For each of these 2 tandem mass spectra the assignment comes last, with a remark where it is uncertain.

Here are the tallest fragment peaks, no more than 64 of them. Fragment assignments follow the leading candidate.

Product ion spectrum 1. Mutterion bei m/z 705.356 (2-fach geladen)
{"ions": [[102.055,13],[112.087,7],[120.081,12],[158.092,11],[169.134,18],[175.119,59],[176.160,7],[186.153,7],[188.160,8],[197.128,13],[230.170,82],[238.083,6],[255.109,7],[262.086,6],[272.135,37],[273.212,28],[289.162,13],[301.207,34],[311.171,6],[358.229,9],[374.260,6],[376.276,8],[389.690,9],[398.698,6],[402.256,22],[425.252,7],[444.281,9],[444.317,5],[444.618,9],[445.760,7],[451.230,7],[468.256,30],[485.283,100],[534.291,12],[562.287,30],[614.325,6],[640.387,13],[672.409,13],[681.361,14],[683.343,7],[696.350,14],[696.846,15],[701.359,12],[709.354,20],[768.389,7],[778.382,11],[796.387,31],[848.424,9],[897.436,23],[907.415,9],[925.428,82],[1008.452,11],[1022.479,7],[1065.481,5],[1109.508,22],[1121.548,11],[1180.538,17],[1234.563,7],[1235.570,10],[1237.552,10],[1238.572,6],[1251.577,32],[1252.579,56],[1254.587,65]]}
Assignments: none made
Proposed peptides: no peptide assigned

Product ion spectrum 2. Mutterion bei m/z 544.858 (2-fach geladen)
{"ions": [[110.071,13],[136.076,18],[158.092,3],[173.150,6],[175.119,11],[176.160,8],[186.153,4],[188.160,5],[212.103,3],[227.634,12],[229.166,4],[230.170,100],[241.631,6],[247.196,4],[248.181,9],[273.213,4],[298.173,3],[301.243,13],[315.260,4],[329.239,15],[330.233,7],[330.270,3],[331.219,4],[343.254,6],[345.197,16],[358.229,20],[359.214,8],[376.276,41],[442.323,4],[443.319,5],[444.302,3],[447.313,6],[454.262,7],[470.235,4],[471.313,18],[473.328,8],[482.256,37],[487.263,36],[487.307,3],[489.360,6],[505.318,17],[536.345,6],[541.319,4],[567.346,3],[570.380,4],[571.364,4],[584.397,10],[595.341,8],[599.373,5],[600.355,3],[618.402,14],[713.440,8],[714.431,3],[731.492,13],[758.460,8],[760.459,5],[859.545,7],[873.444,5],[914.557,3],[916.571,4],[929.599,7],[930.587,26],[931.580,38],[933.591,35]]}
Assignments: none made
Proposed peptides: unidentified

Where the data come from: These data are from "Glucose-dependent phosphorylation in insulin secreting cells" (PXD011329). Species: Rattus norvegicus. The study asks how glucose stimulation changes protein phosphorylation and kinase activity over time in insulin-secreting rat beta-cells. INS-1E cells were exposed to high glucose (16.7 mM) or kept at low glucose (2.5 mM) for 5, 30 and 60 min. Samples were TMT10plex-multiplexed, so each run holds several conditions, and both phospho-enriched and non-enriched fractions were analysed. Digestion protease: trypsin. Analysis was carried out on LTQ Orbitrap Elite.